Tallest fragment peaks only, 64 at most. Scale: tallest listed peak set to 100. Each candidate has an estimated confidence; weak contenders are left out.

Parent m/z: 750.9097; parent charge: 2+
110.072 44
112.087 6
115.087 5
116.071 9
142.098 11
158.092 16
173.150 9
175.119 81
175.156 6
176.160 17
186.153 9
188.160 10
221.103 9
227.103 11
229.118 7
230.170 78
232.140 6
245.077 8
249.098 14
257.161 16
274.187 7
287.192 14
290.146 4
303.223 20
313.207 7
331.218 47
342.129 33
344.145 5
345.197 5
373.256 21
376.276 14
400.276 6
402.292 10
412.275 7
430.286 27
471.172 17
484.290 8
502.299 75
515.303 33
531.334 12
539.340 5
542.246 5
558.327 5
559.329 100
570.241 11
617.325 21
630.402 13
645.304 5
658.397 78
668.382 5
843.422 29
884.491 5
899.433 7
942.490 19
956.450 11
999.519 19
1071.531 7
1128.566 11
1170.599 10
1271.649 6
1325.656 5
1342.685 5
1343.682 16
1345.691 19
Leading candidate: (tmt)-TVEVPEDEVVR (prob. 0.99)
Formula: C62[13C]4H110N15[15N]O23 | Theoretical neutral mass: 1499.8034 Da | Matched intensity: 72% | Bonds covered: 9 of 10 | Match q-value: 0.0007 | Protein's organism: Mus musculus
Fragment matches: 559.33 b3; 175.12 y1; 658.40 b4; 230.17 tag ion; 502.30 y4; 331.22 b1; 342.13 int. PED; 843.42 y7; 430.29 b2; 617.33 y5; 373.26 y3; 303.22 a1; 942.49 y8; 999.52 b7; 471.17 int. PEDE; 158.09 y1-NH3; 257.16 y2-NH3; 630.40 a4; 531.33 a3; 1128.57 b8; 570.24 int. PEDEV; 227.10 int. PE; 402.29 a2; 1170.60 y10; 245.08 int. ED; 484.29 y4-H2O; 229.12 int. VE; 1071.53 y9; 274.19 y2; 412.28 b2-H2O; 112.09 imm. R-NH3; 884.49 b6; 344.15 int. DEV

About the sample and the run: The sample was sourced from Mus musculus. The sample: strain: C57BL/6 background; material: tibialis anterior muscle; health: mixed: healthy and Duchenne muscular dystrophy models; time: 80 weeks of age; multiplexed genotypes: wild type, mdx, mdx52 (3 mice each); fraction: IEF fraction 17. Digest: trypsin. Acquisition details: instrument Q Exactive, fragmentation HCD.